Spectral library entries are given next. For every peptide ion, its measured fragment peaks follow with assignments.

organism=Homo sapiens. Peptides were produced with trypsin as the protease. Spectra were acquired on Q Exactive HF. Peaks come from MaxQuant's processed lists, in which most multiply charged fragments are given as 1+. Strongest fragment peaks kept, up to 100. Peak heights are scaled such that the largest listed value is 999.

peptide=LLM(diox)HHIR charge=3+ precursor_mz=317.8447
mz[110.072]=264 (H immonium)
mz[116.071]=11
mz[116.972]=12
mz[120.081]=19
mz[129.102]=39
mz[130.087]=18
mz[130.098]=14
mz[134.994]=11
mz[136.043]=28
mz[136.076]=10
mz[147.113]=28
mz[154.086]=11
mz[158.092]=25 (y1-NH3)
mz[169.134]=45
mz[175.119]=239 (y1)
mz[199.181]=117 (a2)
mz[201.123]=22
mz[213.135]=68 (y3^2+)
mz[214.405]=136
mz[223.156]=14
mz[228.080]=17
mz[229.119]=11
mz[232.140]=39
mz[246.181]=14
mz[249.126]=77 (internal LM(diox)-CO)
mz[274.860]=55
mz[277.122]=108 (internal LM(diox))
mz[284.070]=36
mz[288.203]=225 (y2)
mz[291.863]=91
mz[291.887]=37
mz[299.816]=50
mz[301.096]=174 (internal M(diox)H)
mz[345.225]=15
mz[345.660]=33
mz[362.206]=16
mz[387.652]=10
mz[390.224]=12
mz[396.170]=35
mz[402.203]=25
mz[408.236]=33 (y3-NH3)
mz[414.180]=83 (internal LM(diox)H)
mz[420.145]=24
mz[425.262]=536 (y3)
mz[438.156]=28 (internal M(diox)HH)
mz[442.277]=10
mz[523.245]=39
mz[545.295]=10 (y4-NH3)
mz[551.240]=86 (internal LM(diox)HH)
mz[562.321]=999 (y4)
mz[664.324]=18 (b5)
mz[703.646]=11
mz[725.351]=646 (y5)
mz[838.435]=715 (y6)
Certainty: 90%

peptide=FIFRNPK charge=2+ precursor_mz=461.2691
mz[103.055]=12
mz[120.081]=919 (F immonium)
mz[129.102]=45 (y1-H2O)
mz[130.086]=46 (y1-NH3)
mz[147.113]=52 (y1)
mz[212.103]=13 (internal NP)
mz[233.165]=631 (a2)
mz[261.159]=130 (b2)
mz[287.150]=49
mz[304.177]=51 (internal FR)
mz[340.198]=13 (y3-H2O)
mz[341.182]=14 (y3-NH3)
mz[358.208]=63 (y3)
mz[417.260]=18 (internal IFR)
mz[497.283]=17 (y4-NH3)
mz[514.310]=78 (y4)
mz[515.273]=16 (internal FRNP)
mz[516.257]=27
mz[533.283]=142
mz[564.330]=44 (b4)
mz[643.368]=50
mz[644.354]=181 (y5-NH3)
mz[661.378]=999 (y5)
mz[747.430]=16 (a6)
mz[756.452]=13
mz[757.435]=51 (y6-NH3)
mz[774.462]=426 (y6)
mz[775.425]=66 (b6)
mz[793.435]=38
mz[904.503]=16
mz[921.531]=342 (precursor)
Certainty: 99%

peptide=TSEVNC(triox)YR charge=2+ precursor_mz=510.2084
mz[101.071]=11
mz[102.055]=61 (E immonium)
mz[110.072]=19
mz[112.087]=11 (R-NH3 immonium)
mz[116.071]=54
mz[120.081]=11
mz[129.066]=13
mz[129.102]=71
mz[130.050]=12
mz[130.086]=17
mz[130.098]=11
mz[131.082]=199
mz[131.094]=16
mz[136.076]=44 (Y immonium)
mz[143.082]=44
mz[143.118]=16
mz[147.113]=42
mz[158.092]=27 (y1-NH3)
mz[159.076]=118
mz[161.092]=139 (a2)
mz[171.076]=86 (b2-H2O)
mz[171.113]=12
mz[175.119]=999 (y1)
mz[176.116]=12
mz[183.113]=19
mz[187.108]=11
mz[189.087]=114 (b2)
mz[197.129]=11
mz[199.071]=26 (internal SE-H2O)
mz[201.124]=33 (internal EV-CO)
mz[213.123]=14
mz[213.953]=65
mz[213.962]=27
mz[213.968]=33
mz[213.973]=28
mz[217.082]=33 (internal SE)
mz[229.118]=22 (internal EV)
mz[245.077]=10
mz[258.145]=31
mz[272.172]=16
mz[300.119]=96 (b3-H2O)
mz[302.098]=11
mz[316.150]=12 (internal SEV)
mz[318.130]=65 (b3)
mz[325.151]=10 (internal EVN-H2O)
mz[338.182]=489 (y2)
mz[343.161]=12 (internal EVN)
mz[344.145]=19
mz[366.668]=11
mz[389.203]=12 (a4)
mz[417.198]=19 (b4)
mz[452.257]=12
mz[452.758]=16
mz[453.259]=16
mz[489.177]=40 (y3)
mz[531.240]=24 (b5)
mz[557.256]=19
mz[561.288]=13
mz[574.283]=29
mz[586.193]=20 (y4-NH3)
mz[603.220]=11 (y4)
mz[615.299]=17
mz[688.315]=10
mz[690.294]=17
mz[690.331]=15
mz[706.325]=13
mz[732.330]=18
mz[789.363]=11
mz[805.394]=11
mz[1018.529]=32
Certainty: 90%

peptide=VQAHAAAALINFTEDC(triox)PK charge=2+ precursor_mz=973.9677
mz[109.065]=17
mz[110.072]=25 (H immonium)
mz[118.479]=13
mz[119.886]=13
mz[120.081]=19 (F immonium)
mz[123.081]=53
mz[123.136]=14
mz[129.102]=104 (y1-H2O)
mz[130.086]=14 (y1-NH3)
mz[136.076]=15
mz[137.465]=11
mz[145.493]=13
mz[147.113]=100 (y1)
mz[175.119]=26
mz[179.455]=13
mz[181.108]=19 (internal AH-CO)
mz[209.103]=13 (internal AH)
mz[213.407]=267
mz[213.413]=34
mz[226.155]=133 (y2-H2O)
mz[226.295]=12
mz[244.166]=999 (y2)
mz[268.165]=13
mz[351.177]=23 (internal AHAA)
mz[395.159]=67 (y3)
mz[436.230]=55 (b4)
mz[479.273]=12 (a5)
mz[507.268]=80 (b5)
mz[510.186]=56 (y4)
mz[516.521]=12
mz[554.856]=12
mz[572.470]=14
mz[578.305]=75 (b6)
mz[588.824]=12
mz[606.335]=16
mz[607.238]=14
mz[621.216]=34 (y5-H2O)
mz[633.704]=12
mz[637.990]=13
mz[639.227]=41 (y5)
mz[649.341]=77 (b7)
mz[650.280]=15
mz[664.392]=13
mz[690.136]=12
mz[705.914]=14
mz[720.379]=187 (b8)
mz[740.277]=66 (y6)
mz[741.695]=13
mz[802.507]=19
mz[805.471]=17 (a9)
mz[813.889]=15
mz[833.463]=190 (b9)
mz[887.345]=40 (y7)
mz[894.450]=59
mz[946.547]=119 (b10)
mz[1001.388]=38 (y8)
mz[1003.439]=14
mz[1012.526]=26
mz[1060.588]=38 (b11)
mz[1073.625]=14
mz[1075.519]=40
mz[1207.658]=43 (b12)
mz[1241.454]=14
mz[1307.620]=14
mz[1518.306]=15
mz[1553.776]=59
mz[1595.822]=22
mz[1704.629]=14
Certainty: 90%